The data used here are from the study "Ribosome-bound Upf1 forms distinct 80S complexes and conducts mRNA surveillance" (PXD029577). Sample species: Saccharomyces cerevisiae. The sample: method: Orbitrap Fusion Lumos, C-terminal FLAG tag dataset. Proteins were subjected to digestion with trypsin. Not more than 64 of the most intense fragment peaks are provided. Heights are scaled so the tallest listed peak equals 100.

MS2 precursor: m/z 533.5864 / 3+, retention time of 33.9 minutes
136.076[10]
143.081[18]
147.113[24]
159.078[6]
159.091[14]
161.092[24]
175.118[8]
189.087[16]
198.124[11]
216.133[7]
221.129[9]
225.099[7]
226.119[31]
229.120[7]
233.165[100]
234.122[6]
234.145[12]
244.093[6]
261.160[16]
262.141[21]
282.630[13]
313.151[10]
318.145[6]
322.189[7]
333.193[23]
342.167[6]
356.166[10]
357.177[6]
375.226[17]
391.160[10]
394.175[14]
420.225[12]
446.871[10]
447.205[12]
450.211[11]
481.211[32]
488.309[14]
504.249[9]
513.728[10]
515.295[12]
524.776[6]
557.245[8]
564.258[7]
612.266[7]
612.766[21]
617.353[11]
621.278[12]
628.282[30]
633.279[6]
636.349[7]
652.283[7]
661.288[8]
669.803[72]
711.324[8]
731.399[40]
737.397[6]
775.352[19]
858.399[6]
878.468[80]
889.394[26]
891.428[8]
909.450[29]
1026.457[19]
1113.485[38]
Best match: FLPQSHNFFSC(cam)SK (prob. 99%)
Elemental formula: C73H103N19O20S
From protein: U3 small nucleolar RNA-associated protein 12 (DIP2, Q12220)
Protein's organism: Saccharomyces cerevisiae
What each peak is: 147.113: y1 | 198.124: internal PQ-CO | 216.133: y2-H2O | 225.099: internal SH | 226.119: internal PQ | 233.165: a2 | 234.145: y2 | 261.160: b2 | 313.151: internal PQS | 394.175: y3 | 446.871: y11+++ | 447.205: y11+++ isotope | 450.211: internal PQSH | 481.211: y4 | 513.728: y8++ | 557.245: y9++ | 564.258: internal PQSHN | 612.266: y10-H2O++ | 612.766: y10-NH3++ | 621.278: y10++ | 628.282: y5 | 661.288: y11-NH3++ | 669.803: y11++ | 711.324: internal PQSHNF | 775.352: y6 | 889.394: y7 | 1026.457: y8 | 1113.485: y9